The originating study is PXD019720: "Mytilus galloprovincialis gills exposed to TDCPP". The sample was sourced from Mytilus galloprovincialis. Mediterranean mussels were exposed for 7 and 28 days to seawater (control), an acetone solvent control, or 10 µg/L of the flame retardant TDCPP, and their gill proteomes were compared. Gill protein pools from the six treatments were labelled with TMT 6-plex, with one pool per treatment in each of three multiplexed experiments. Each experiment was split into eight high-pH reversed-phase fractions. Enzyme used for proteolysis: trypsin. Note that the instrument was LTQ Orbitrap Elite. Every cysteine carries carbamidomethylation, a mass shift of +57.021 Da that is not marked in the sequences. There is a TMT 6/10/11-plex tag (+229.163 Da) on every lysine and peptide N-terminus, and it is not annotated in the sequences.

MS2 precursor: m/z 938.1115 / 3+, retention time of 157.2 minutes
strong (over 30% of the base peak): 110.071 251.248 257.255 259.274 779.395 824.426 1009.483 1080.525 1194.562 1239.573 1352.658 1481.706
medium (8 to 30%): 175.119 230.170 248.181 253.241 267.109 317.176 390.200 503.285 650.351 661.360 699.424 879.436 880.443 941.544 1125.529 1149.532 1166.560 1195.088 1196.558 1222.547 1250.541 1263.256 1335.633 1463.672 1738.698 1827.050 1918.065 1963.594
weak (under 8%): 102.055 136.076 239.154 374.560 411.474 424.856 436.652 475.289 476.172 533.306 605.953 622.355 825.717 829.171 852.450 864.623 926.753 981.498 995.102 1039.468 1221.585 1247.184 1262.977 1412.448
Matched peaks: 110.07 = imm(H), 1194.56 = b8, 824.43 = y7, 1352.66 = y11, 1239.57 = y10, 1080.53 = b7, 1009.48 = b6, 779.40 = b4, 1481.71 = y12, 880.44 = b5, 1125.53 = y9, 230.17 = cleaved tag, 650.35 = b3, 503.29 = b2, 1222.55 = y10-NH3, 175.12 = y1, 390.20 = b1, 267.11 = internal HE, 661.36 = y6, 1335.63 = y11-NH3, 533.31 = y5, 102.06 = imm(E), 136.08 = imm(Y), 852.45 = a5, 622.36 = a3, 475.29 = a2
Interpretation: CIFETEANHELNWDYQSLGTR 99%
Calculated monoisotopic mass: 2811.3125 Da; Mass error: +0.0 ppm; Matched intensity: 67%; Bond coverage: 16 of 20; Precursor neutral mass: 2811.313 Da; Order taken from the database: W13-D14, S17-T20